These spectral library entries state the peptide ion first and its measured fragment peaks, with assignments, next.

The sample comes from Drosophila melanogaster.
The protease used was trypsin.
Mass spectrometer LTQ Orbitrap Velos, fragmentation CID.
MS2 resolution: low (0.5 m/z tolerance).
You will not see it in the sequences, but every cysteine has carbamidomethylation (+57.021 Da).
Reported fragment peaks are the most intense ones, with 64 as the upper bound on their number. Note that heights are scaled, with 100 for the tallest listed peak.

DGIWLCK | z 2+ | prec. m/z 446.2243
133.15 6
147.02 5
175.16 3
177.11 7
191.02 5
235.12 9
240.18 5
258.19 9 a3+
279.19 4
286.19 14 b3+
295.25 4
307.24 7 y2+
323.21 6
327.26 3
338.55 3
341.20 7
342.11 6
360.28 13 y5++
367.41 5
372.46 3
383.32 14
384.32 4
385.31 5
386.41 4
388.43 4
393.53 4
396.94 4
400.47 6
401.32 5
402.34 4
407.98 3
409.20 5
410.35 12
411.26 23
414.62 6
415.46 4
416.50 6
417.28 3
418.41 6
419.41 5
420.34 25 y3+
421.31 3 y3+ iso1
422.44 3
472.29 8 b4+
474.48 3
483.40 3
506.56 5
507.38 5
530.52 3
531.38 3
551.43 4
556.98 4
559.84 10
568.95 21
569.86 5
585.39 4 b5+
586.57 3
595.29 8
604.49 3
606.30 100 y4+
607.32 13 y4+ iso1
624.42 6
632.74 4
745.27 4
Confidence: confident, 99%